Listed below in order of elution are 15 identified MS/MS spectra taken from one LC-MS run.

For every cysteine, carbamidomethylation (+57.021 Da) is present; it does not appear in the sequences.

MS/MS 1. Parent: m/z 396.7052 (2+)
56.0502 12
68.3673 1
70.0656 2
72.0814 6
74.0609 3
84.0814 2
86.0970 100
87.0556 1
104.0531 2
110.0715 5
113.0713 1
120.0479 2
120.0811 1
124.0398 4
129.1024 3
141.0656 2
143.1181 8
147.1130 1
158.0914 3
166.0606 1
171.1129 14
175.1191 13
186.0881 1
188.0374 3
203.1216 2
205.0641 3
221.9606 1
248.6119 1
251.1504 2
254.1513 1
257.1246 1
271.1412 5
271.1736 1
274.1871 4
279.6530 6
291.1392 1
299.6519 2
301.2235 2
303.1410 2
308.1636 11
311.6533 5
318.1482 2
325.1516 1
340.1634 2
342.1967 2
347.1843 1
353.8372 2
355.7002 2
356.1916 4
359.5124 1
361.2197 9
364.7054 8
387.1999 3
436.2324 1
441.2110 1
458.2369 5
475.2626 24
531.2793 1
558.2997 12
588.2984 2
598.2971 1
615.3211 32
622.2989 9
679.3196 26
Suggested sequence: LGM(+15.99)NSVR [high]
Modified residues: oxidation on M3
Peak assignments: [(72.08, "imm V"), (86.10, "imm L/I"), (87.06, "imm N"), (104.05, "imm M"), (143.12, "a2"), (158.09, "y1-NH3"), (171.11, "b2"), (175.12, "y1"), (205.06, "internal GM(+15.99)"), (254.15, "b3-CH4SO"), (274.19, "y2"), (279.65, "y5-CH4SO++"), (303.14, "y5-NH3++"), (308.16, "y6-CH4SO++"), (311.65, "y5++"), (318.15, "b3"), (340.16, "y6++"), (361.22, "y3"), (364.71, "prec-CH4SO++"), (458.24, "y4-NH3"), (475.26, "y4"), (558.30, "y5-CH4SO"), (615.32, "y6-CH4SO"), (622.30, "y5"), (679.32, "y6")]

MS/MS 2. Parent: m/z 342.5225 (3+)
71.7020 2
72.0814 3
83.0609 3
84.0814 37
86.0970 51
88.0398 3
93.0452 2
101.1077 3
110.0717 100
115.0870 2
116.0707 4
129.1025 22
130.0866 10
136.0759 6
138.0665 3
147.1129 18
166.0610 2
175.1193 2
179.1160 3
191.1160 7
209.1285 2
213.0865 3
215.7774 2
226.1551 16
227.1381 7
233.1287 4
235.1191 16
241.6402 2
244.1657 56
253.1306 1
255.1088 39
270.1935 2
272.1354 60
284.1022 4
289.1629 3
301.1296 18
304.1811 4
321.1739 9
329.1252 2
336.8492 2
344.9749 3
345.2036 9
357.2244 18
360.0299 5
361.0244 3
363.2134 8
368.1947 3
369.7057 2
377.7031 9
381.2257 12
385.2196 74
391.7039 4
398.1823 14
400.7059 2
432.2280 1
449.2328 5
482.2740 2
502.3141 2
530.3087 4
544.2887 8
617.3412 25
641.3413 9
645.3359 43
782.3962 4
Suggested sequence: DRIPYHPK [high]
Modified residues: none
Peak assignments: [(84.08, "imm K-NH3"), (86.10, "imm L/I"), (88.04, "a1"), (101.11, "imm K"), (110.07, "imm H"), (129.10, "y1-H2O"), (130.09, "y1-NH3"), (136.08, "imm Y"), (147.11, "y1"), (191.12, "y3++"), (226.16, "y2-H2O"), (227.14, "y2-NH3"), (233.13, "b4-NH3++"), (235.12, "internal HP"), (241.64, "b4++"), (244.17, "y2"), (255.11, "b2-NH3"), (270.19, "internal RI"), (272.14, "b2"), (301.13, "internal YH"), (304.18, "y7+++"), (321.17, "y5++"), (336.85, "prec-NH3+++"), (357.22, "a3"), (363.21, "y3-H2O"), (368.19, "b3-NH3"), (381.23, "y3"), (385.22, "b3"), (391.70, "b6++"), (398.18, "internal PYH"), (482.27, "b4"), (530.31, "internal RIPY"), (544.29, "y4"), (617.34, "a5"), (641.34, "y5"), (645.34, "b5"), (782.40, "b6")]

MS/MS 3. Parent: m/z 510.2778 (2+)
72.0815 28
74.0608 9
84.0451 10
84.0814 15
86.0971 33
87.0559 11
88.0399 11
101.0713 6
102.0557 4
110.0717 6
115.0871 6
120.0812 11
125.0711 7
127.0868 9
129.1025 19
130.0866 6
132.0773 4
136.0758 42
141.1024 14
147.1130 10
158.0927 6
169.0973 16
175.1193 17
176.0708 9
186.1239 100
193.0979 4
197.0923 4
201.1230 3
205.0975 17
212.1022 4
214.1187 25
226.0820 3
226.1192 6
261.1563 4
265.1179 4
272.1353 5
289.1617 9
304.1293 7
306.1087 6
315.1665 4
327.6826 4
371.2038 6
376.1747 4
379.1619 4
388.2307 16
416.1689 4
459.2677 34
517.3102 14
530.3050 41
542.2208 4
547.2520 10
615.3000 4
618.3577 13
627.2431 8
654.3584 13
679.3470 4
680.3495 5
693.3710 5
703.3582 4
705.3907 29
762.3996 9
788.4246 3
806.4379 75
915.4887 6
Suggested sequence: NVTSTGTALR [high]
Modified residues: none
Peak assignments: [(72.08, "imm V"), (74.06, "imm T"), (86.10, "imm L/I"), (87.06, "a1"), (158.09, "y1-NH3"), (175.12, "y1"), (186.12, "a2"), (197.09, "b2-NH3"), (201.12, "internal VT"), (214.12, "b2"), (315.17, "b3"), (517.31, "y5"), (618.36, "y6"), (705.39, "y7"), (788.42, "y8-H2O"), (806.44, "y8")]

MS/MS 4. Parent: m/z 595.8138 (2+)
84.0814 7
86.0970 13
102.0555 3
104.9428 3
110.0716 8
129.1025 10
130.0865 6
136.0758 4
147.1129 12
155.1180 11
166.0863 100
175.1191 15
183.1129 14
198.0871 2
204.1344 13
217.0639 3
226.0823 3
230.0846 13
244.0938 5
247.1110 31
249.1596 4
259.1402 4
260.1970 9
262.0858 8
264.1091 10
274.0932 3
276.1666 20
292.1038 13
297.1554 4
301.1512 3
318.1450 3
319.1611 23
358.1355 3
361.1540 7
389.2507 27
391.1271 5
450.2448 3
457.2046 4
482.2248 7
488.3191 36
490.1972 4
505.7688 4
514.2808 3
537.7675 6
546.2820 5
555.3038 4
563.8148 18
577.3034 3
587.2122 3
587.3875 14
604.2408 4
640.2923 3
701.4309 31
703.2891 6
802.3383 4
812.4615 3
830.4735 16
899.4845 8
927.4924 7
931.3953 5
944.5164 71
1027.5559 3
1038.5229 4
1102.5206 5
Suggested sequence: VM(+15.99)NENVVITR [high]
Modified residues: oxidation on M2
Peak assignments: [(86.10, "imm L/I"), (102.06, "imm E"), (175.12, "y1"), (183.11, "b2-CH4SO"), (226.08, "internal NE-H2O"), (244.09, "internal NE"), (247.11, "b2"), (259.14, "y2-NH3"), (262.09, "internal M(+15.99)N"), (276.17, "y2"), (297.16, "b3-CH4SO"), (358.14, "internal NEN"), (361.15, "b3"), (389.25, "y3"), (391.13, "internal M(+15.99)NE"), (457.20, "internal NENV"), (488.32, "y4"), (490.20, "b4"), (514.28, "y9-CH4SO++"), (537.77, "y9-NH3++"), (546.28, "y9++"), (563.81, "prec-CH4SO++"), (587.21, "b5-NH3"), (587.39, "y5"), (604.24, "b5"), (701.43, "y6"), (812.46, "y7-H2O"), (830.47, "y7"), (927.49, "y8-NH3"), (944.52, "y8"), (1027.56, "y9-CH4SO")]

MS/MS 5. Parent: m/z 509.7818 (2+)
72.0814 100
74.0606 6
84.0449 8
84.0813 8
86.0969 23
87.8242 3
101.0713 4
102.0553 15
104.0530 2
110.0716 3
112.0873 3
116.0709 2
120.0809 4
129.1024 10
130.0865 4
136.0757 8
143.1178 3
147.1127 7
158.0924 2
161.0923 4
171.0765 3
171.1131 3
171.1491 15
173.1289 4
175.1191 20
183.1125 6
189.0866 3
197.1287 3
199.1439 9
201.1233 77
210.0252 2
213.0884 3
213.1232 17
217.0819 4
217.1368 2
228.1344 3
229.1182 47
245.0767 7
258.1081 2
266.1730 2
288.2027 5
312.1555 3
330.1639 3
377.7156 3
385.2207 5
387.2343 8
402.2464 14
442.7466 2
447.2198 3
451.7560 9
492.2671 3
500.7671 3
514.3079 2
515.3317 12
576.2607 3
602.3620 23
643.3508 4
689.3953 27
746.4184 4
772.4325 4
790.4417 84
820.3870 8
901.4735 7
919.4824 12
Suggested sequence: VETSSINLR [high]
Modified residues: none
Peak assignments: [(72.08, "imm V"), (74.06, "imm T"), (84.04, "imm E-H2O"), (86.10, "imm L/I"), (102.06, "imm E"), (112.09, "imm R-NH3"), (158.09, "y1-NH3"), (161.09, "internal TS-CO"), (171.08, "internal TS-H2O"), (175.12, "y1"), (189.09, "internal TS"), (201.12, "a2"), (228.13, "internal IN"), (229.12, "b2"), (288.20, "y2"), (312.16, "b3-H2O"), (330.16, "b3"), (385.22, "y3-NH3"), (402.25, "y3"), (515.33, "y4"), (602.36, "y5"), (689.40, "y6"), (772.43, "y7-H2O"), (790.44, "y7"), (901.47, "y8-H2O"), (919.48, "y8")]
Likely interfering peptide: VVMLEANDK [z=2] - y1 147.11, b2 199.14, y4 447.22, y5 576.26, b6 643.35, y7 820.39

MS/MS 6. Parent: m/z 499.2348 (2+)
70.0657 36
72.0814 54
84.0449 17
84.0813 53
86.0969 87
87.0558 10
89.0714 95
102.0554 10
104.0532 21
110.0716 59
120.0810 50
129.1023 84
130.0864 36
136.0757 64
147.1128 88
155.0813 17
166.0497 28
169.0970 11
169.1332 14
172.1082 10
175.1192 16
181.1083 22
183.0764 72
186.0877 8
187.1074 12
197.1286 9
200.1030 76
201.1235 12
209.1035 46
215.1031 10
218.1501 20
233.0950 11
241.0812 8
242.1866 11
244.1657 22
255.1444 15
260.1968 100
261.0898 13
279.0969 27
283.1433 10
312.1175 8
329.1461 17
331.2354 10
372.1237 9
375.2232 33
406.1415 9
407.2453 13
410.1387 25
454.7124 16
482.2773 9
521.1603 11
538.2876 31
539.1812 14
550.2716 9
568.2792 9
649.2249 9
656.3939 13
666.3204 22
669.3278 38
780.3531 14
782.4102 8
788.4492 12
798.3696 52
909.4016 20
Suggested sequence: AQEMYDLK [high]
Modified residues: none
Peak assignments: [(84.04, "imm E-H2O"), (84.08, "imm K-NH3"), (86.10, "imm L/I"), (102.06, "imm E"), (104.05, "imm M"), (129.10, "y1-H2O"), (130.09, "y1-NH3"), (136.08, "imm Y"), (147.11, "y1"), (172.11, "a2"), (183.08, "b2-NH3"), (200.10, "b2"), (233.10, "internal EM-CO"), (242.19, "y2-H2O"), (260.20, "y2"), (261.09, "internal EM"), (279.10, "internal YD"), (312.12, "b3-NH3"), (329.15, "b3"), (375.22, "y3"), (410.14, "internal MYD"), (454.71, "y7-H2O++"), (538.29, "y4"), (539.18, "internal EMYD"), (669.33, "y5"), (780.35, "y6-H2O"), (798.37, "y6"), (909.40, "y7-NH3")]

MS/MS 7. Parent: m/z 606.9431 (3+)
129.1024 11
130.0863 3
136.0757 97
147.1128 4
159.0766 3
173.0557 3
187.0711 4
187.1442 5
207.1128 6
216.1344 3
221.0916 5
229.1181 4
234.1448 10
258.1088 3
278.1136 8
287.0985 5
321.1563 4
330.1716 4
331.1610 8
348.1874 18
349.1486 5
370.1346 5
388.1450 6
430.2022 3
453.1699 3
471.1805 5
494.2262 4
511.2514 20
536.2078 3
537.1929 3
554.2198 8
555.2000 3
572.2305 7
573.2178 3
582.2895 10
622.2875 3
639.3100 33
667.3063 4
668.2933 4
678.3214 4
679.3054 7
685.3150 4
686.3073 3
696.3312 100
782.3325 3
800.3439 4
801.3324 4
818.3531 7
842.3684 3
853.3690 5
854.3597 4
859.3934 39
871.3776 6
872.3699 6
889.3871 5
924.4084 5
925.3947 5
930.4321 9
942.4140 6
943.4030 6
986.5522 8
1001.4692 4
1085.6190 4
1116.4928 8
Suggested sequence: DGNTTTIDAAYGGAYNSK [high]
Modified residues: none
Peak assignments: [(129.10, "y1-H2O"), (130.09, "y1-NH3"), (136.08, "imm Y"), (147.11, "y1"), (159.08, "internal DA-CO"), (173.06, "b2"), (187.07, "internal DA"), (216.13, "y2-H2O"), (221.09, "internal YG"), (229.12, "internal ID"), (234.14, "y2"), (258.11, "internal DAA"), (278.11, "internal YN"), (287.10, "b3"), (331.16, "y3-NH3"), (348.19, "y3"), (349.15, "internal AYN"), (370.13, "b4-H2O"), (388.15, "b4"), (430.20, "y8++"), (471.18, "b5-H2O"), (494.23, "y4-NH3"), (511.25, "y4"), (572.23, "b6-H2O"), (573.22, "b6-NH3"), (582.29, "y5"), (622.29, "y6-NH3"), (639.31, "y6"), (678.32, "y7-H2O"), (679.31, "y7-NH3"), (685.32, "b7-H2O"), (696.33, "y7"), (800.34, "b8-H2O"), (801.33, "b8-NH3"), (818.35, "b8"), (842.37, "y8-NH3"), (859.39, "y8"), (871.38, "b9-H2O"), (872.37, "b9-NH3"), (889.39, "b9"), (930.43, "y9"), (942.41, "b10-H2O"), (943.40, "b10-NH3"), (1001.47, "y10"), (1116.49, "y11")]

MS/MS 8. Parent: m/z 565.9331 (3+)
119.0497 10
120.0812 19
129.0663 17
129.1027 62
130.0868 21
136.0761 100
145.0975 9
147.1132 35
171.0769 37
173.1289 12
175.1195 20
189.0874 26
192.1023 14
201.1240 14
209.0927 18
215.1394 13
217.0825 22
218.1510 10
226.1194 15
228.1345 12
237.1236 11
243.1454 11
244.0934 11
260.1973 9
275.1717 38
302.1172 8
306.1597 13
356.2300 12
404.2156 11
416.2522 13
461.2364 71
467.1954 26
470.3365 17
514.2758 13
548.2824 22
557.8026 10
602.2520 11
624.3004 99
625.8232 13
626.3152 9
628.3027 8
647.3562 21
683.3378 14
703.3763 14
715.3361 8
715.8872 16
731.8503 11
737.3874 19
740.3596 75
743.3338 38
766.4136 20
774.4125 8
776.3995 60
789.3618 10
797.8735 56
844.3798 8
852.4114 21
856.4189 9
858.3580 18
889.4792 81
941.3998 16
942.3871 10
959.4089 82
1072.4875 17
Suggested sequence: TDNDRLEDIYGEGAK [high]
Modified residues: none
Peak assignments: [(129.07, "internal GA"), (129.10, "y1-H2O"), (130.09, "y1-NH3"), (136.08, "imm Y"), (147.11, "y1"), (189.09, "a2"), (201.12, "y2-NH3"), (217.08, "b2"), (218.15, "y2"), (244.09, "internal GEG"), (275.17, "y3"), (404.22, "y4"), (461.24, "y5"), (602.25, "b5"), (624.30, "y6"), (625.82, "y11++"), (683.34, "y12++"), (715.34, "b6"), (731.85, "y13-NH3++"), (737.39, "y7"), (740.36, "y13++"), (789.36, "y14-NH3++"), (797.87, "y14++"), (844.38, "b7"), (852.41, "y8"), (941.40, "b8-H2O"), (942.39, "b8-NH3"), (959.41, "b8"), (1072.49, "b9")]

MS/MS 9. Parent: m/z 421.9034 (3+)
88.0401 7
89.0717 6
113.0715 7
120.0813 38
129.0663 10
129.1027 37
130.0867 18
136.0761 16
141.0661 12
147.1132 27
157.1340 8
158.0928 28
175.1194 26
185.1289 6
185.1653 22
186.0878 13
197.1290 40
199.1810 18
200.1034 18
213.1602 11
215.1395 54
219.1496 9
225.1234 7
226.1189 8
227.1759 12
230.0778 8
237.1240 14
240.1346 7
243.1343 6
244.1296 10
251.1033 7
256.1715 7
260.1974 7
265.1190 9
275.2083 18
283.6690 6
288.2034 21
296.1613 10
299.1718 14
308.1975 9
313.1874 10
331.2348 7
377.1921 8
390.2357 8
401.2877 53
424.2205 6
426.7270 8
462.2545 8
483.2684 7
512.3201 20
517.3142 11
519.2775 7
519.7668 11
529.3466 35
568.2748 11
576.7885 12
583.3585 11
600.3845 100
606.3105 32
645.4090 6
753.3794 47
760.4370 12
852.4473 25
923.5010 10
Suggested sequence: NAIIVFSEDKK [high]
Modified residues: none
Peak assignments: [(88.04, "imm D"), (120.08, "imm F"), (129.10, "y1-H2O"), (130.09, "y1-NH3"), (147.11, "y1"), (158.09, "a2"), (186.09, "b2"), (275.21, "y2"), (299.17, "b3"), (377.19, "y6++"), (390.24, "y3"), (426.73, "y7++"), (483.27, "y8++"), (519.28, "y4"), (606.31, "y5"), (753.38, "y6"), (852.45, "y7")]
Likely interfering peptide: INDYDKWAIK [z=3] - y2 260.20, y3 331.23, y4 517.31, y5 645.41, y6 760.44, y7 923.50

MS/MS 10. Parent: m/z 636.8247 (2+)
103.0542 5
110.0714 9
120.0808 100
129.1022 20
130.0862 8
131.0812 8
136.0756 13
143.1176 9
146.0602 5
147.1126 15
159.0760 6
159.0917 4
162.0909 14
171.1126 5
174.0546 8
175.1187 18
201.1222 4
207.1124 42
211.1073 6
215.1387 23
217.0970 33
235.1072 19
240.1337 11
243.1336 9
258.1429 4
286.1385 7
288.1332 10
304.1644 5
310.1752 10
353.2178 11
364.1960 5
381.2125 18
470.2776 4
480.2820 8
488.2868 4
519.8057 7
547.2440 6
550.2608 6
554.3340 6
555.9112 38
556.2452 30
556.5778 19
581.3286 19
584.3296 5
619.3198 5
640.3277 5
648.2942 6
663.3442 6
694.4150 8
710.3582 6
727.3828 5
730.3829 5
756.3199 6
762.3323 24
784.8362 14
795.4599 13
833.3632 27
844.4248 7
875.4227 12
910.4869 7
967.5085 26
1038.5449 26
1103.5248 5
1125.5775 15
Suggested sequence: FSAGDTITVAYK [high]
Modified residues: none
Peak assignments: [(120.08, "imm F"), (129.10, "y1-H2O"), (130.09, "y1-NH3"), (131.08, "internal SA-CO"), (136.08, "imm Y"), (143.12, "internal VA-CO"), (147.11, "y1"), (159.08, "internal SA"), (171.11, "internal VA"), (201.12, "internal TV"), (207.11, "a2"), (215.14, "internal TI"), (217.10, "b2-H2O"), (235.11, "b2"), (288.13, "b3-H2O"), (310.18, "y2"), (381.21, "y3"), (480.28, "y4"), (581.33, "y5"), (694.42, "y6"), (795.46, "y7"), (910.49, "y8"), (967.51, "y9"), (1038.54, "y10"), (1125.58, "y11")]

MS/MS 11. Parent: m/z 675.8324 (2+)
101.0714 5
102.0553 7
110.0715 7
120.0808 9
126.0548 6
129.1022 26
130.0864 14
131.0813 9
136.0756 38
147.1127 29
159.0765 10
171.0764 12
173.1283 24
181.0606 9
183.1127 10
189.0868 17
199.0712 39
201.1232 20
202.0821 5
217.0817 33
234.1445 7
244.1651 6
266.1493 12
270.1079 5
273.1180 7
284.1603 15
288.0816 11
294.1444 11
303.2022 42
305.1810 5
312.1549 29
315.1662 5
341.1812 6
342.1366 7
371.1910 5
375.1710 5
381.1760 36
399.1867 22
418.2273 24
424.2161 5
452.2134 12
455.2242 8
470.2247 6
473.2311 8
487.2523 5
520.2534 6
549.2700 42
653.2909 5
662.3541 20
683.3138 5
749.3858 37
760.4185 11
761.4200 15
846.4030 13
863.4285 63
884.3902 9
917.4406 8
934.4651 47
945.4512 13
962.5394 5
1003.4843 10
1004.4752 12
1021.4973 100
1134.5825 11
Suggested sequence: ESISANSIMDGVK [high]
Modified residues: none
Peak assignments: [(102.06, "a1"), (129.10, "y1-H2O"), (130.09, "y1-NH3"), (131.08, "internal SA-CO"), (147.11, "y1"), (159.08, "internal SA"), (173.13, "internal SI-CO"), (183.11, "internal SI-H2O"), (189.09, "a2"), (199.07, "b2-H2O"), (201.12, "internal SI"), (202.08, "internal NS"), (217.08, "b2"), (273.12, "internal SAN"), (303.20, "y3"), (312.15, "b3-H2O"), (315.17, "internal NSI"), (399.19, "b4-H2O"), (418.23, "y4"), (470.22, "b5-H2O"), (549.27, "y5"), (662.35, "y6"), (749.39, "y7"), (846.40, "y8-NH3"), (863.43, "y8"), (917.44, "y9-NH3"), (934.47, "y9"), (1003.48, "y10-H2O"), (1004.48, "y10-NH3"), (1021.50, "y10"), (1134.58, "y11")]

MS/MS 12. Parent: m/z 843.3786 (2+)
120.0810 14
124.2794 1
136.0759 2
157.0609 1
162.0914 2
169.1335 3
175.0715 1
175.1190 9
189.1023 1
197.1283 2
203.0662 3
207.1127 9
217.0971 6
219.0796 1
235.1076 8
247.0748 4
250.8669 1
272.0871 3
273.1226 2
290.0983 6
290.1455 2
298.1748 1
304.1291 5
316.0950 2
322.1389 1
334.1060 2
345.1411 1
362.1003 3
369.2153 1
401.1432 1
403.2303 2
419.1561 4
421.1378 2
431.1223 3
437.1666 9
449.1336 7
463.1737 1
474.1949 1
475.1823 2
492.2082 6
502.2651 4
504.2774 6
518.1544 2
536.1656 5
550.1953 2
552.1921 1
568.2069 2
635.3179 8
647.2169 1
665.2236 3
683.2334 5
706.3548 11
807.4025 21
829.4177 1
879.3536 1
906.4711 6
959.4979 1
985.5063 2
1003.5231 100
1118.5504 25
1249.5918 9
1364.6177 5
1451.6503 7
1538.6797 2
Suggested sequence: FSSDMDPVTAMTLDR [high]
Modified residues: none
Peak assignments: [(120.08, "imm F"), (157.06, "internal SS-H2O"), (169.13, "internal PV-CO"), (175.07, "internal SS"), (175.12, "y1"), (197.13, "internal PV"), (203.07, "internal SD"), (207.11, "a2"), (217.10, "b2-H2O"), (219.08, "internal DM-CO"), (235.11, "b2"), (247.07, "internal DM"), (272.09, "internal SSD-H2O"), (273.12, "y2-NH3"), (290.10, "internal SSD"), (290.15, "y2"), (298.17, "internal PVT"), (304.13, "b3-H2O"), (316.10, "internal SDM-H2O"), (322.14, "b3"), (334.11, "internal SDM"), (362.10, "internal DMD"), (369.22, "internal PVTA"), (403.23, "y3"), (419.16, "b4-H2O"), (421.14, "internal SSDM"), (437.17, "b4"), (449.13, "internal SDMD"), (502.27, "y9++"), (504.28, "y4"), (550.20, "b5-H2O"), (568.21, "b5"), (635.32, "y5"), (665.22, "b6-H2O"), (683.23, "b6"), (706.35, "y6"), (807.40, "y7"), (879.35, "b8"), (906.47, "y8"), (985.51, "y9-H2O"), (1003.52, "y9"), (1118.55, "y10"), (1249.59, "y11"), (1364.62, "y12"), (1451.65, "y13"), (1538.68, "y14")]

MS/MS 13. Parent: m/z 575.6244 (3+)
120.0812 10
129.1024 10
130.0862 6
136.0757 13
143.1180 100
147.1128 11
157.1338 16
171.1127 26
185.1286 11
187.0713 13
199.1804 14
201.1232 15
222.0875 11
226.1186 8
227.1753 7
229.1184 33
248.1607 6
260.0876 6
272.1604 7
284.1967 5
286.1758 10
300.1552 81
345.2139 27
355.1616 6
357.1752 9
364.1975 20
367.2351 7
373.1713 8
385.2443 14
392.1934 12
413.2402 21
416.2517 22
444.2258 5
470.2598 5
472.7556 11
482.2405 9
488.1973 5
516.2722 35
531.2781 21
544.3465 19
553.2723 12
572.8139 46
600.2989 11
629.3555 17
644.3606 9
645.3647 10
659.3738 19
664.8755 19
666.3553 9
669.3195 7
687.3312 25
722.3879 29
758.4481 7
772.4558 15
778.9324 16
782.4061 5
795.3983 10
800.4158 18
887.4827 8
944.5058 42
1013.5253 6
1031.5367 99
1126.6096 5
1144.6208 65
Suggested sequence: WELYIPQELAYGSR [fairly high]
Modified residues: none
Peak assignments: [(136.08, "imm Y"), (482.24, "y4"), (553.27, "y5"), (666.36, "y6"), (795.40, "y7")]
Likely interfering peptide: GIIDAILSGDIDKAPTK [z=3] - y1 147.11, b2 171.11, y2 248.16, b3 284.20, y3 345.21, y4 416.25, b5 470.26, y5 544.35, y6 659.37, y7 772.46, y8 887.48, y9 944.51, y10 1031.54, y11 1144.62

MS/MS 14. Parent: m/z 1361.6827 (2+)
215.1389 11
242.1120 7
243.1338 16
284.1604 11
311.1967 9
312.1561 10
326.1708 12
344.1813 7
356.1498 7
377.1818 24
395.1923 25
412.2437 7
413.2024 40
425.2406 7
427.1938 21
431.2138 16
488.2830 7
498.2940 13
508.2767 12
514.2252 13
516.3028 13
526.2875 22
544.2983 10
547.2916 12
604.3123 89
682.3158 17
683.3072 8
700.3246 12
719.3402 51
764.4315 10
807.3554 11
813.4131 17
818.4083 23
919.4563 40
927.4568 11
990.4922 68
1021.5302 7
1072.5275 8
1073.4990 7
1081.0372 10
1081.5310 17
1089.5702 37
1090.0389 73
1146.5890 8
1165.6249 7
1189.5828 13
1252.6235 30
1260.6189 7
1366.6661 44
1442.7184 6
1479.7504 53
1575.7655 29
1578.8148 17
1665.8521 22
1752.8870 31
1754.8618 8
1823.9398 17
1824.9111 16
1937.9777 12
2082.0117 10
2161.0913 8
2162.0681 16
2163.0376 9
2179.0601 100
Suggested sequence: ELTSLPGSNASSVLNYVATVDGPTAMK [high]
Modified residues: none
Peak assignments: [(215.14, "a2"), (242.11, "internal PGS"), (243.13, "b2"), (326.17, "b3-H2O"), (344.18, "b3"), (377.18, "internal NYV"), (413.20, "b4-H2O"), (427.19, "internal PGSNA"), (431.21, "b4"), (514.23, "internal PGSNAS"), (516.30, "a5"), (526.29, "b5-H2O"), (544.30, "b5"), (547.29, "y5"), (604.31, "y6"), (719.34, "y7"), (818.41, "y8"), (919.46, "y9"), (990.49, "y10"), (1072.53, "y11-NH3"), (1081.04, "y22-H2O++"), (1081.53, "y22-NH3++"), (1089.57, "y11"), (1090.04, "y22++"), (1146.59, "y23++"), (1252.62, "y12"), (1366.67, "y13"), (1479.75, "y14"), (1578.81, "y15"), (1665.85, "y16"), (1752.89, "y17"), (1937.98, "y19"), (2082.01, "y21"), (2179.06, "y22")]

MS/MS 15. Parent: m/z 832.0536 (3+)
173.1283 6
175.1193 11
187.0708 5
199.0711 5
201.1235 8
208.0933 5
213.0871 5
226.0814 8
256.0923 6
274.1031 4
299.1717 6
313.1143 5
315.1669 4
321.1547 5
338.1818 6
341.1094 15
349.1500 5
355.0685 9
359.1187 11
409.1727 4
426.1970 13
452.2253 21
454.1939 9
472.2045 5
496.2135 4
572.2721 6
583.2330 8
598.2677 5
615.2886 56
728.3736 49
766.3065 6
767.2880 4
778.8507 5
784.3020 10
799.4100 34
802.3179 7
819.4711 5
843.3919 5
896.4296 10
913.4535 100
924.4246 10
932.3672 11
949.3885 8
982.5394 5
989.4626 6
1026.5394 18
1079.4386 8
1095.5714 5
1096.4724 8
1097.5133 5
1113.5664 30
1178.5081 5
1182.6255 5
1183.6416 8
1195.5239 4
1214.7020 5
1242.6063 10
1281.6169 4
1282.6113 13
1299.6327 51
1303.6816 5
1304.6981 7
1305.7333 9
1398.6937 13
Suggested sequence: ENDIENSFFVGESINALYNYR [high]
Modified residues: none
Peak assignments: [(173.13, "internal SI-CO"), (175.12, "y1"), (187.07, "internal GE"), (201.12, "internal SI"), (226.08, "b2-H2O"), (256.09, "internal GES-H2O"), (274.10, "internal GES"), (299.17, "internal INA"), (315.17, "internal SIN"), (321.15, "y2-NH3"), (338.18, "y2"), (341.11, "b3-H2O"), (349.15, "internal NSF"), (359.12, "b3"), (452.23, "y3"), (454.19, "b4-H2O"), (472.20, "b4"), (583.23, "b5-H2O"), (598.27, "y4-NH3"), (615.29, "y4"), (728.37, "y5"), (784.30, "b7-H2O"), (799.41, "y6"), (802.32, "b7"), (896.43, "y7-NH3"), (913.45, "y7"), (932.37, "b8-NH3"), (949.39, "b8"), (1026.54, "y8"), (1079.44, "b9-NH3"), (1113.57, "y9"), (1178.51, "b10-NH3"), (1195.52, "b10"), (1242.61, "y10"), (1281.62, "y11-H2O"), (1282.61, "y11-NH3"), (1299.63, "y11"), (1398.69, "y12")]

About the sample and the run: Organism(s): Segatella baroniae B14. Prevotella bryantii B14 was grown anaerobically with or without monensin (ethanol vehicle control) and sampled over 72 h for label-free proteomics. The design compares monensin-treated and control cultures across time points, with triplicate cultures. Sample conditions: strain: B14; material: cells; medium: M2-B. Digest: trypsin. Setup: Q Exactive HF, HCD.